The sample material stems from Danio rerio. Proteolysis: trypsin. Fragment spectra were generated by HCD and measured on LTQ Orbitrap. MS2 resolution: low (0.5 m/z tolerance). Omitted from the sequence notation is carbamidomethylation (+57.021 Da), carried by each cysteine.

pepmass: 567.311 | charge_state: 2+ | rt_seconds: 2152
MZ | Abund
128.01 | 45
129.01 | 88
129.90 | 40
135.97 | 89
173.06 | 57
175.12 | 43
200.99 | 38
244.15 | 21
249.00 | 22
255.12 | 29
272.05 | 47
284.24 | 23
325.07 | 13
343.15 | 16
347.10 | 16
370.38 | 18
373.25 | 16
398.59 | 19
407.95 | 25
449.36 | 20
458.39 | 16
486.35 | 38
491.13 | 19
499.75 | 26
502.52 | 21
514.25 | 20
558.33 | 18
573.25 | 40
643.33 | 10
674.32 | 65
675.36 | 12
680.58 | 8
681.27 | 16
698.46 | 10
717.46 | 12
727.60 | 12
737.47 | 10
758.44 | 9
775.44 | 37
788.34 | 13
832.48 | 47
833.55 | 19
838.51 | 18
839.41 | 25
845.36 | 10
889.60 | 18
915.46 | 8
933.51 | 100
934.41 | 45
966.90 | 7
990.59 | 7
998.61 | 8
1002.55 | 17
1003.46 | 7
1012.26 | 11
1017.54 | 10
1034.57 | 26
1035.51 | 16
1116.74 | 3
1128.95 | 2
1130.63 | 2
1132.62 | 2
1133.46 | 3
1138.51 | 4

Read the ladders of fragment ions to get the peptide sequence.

The neutral mass is 1132.607 Da for the 2+ precursor at m/z 567.311.

y series from the C-terminal end, starting value H2O + H+ (19.018):
y1 175.12: +156.10 = R
y2 272.05: +96.93 = P
y3 373.25: +101.20 = T
y4 486.35: +113.10 = L/I
y5 573.25: +86.90 = S
y6 674.32: +101.07 = T
y7 775.44: +101.12 = T
y8 832.48: +57.04 = G
y9 933.51: +101.03 = T
y10 1034.57: +101.06 = T
MH+ minus the last y ion: 99.04 = V

The match is the peptide VTTGTTSLTPR. Its calculated mass is 1132.609 Da. Note that the steps do not separate L from I.

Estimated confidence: secure
Peaks accounted for: y9 (933.51), y6 (674.32), a2 (173.06), y8 (832.48), y2 (272.05), y9 iso1 (934.41), y1 (175.12), y5 (573.25), b2 (200.99), y4 (486.35), y7 (775.44), y2-NH3 (255.12), y10 (1034.57), b3-H2O (284.24), y8 iso1 (833.55), precursor-H2O 2+ (558.33), y10 iso1 (1035.51), y3 (373.25), y9-H2O 2+ (458.39), y6 iso1 (675.36), y10-NH3 (1017.54), y7-NH3 (758.44), y9-H2O (915.46)